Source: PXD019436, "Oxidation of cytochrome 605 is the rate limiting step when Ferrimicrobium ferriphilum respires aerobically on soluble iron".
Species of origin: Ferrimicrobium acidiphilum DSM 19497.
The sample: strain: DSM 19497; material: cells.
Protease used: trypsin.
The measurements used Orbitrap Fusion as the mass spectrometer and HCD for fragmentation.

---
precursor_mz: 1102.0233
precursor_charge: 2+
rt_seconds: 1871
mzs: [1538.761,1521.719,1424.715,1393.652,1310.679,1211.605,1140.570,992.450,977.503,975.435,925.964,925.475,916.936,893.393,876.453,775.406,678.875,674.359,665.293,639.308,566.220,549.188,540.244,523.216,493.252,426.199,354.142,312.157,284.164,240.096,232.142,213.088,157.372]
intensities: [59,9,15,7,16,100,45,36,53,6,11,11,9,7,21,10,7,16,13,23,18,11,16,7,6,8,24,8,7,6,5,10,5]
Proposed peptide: AD[-18.0106]ANPDVNNVAYTTTSNQLGR
ID confidence: 85%
Modified residues: dehydration on D2
Calculated monoisotopic mass: 2202.0301 Da
Explained intensity: 88%
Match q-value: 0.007
From protein: cytochrome-c oxidase (ctaC2, A0A0D8FR91)
Stretches of unproven order: A1-A3, P5-D6, S16-L19, G20-R21
Fragment ions:
232.14: y2
674.36: y6
775.41: y7
876.45: y8
977.50: y9
1140.57: y10
1211.61: y11
1310.68: y12
1424.72: y13
1538.76: y14
240.10: b3
354.14: b4
566.22: b6
665.29: b7
992.45: b10
1521.72: y14-NH3
916.94: y17-NH3 2+
549.19: b6-NH3
213.09: int. PD
312.16: int. PDV
426.20: int. NPDV
540.24: int. PDVNN
639.31: int. PDVNNV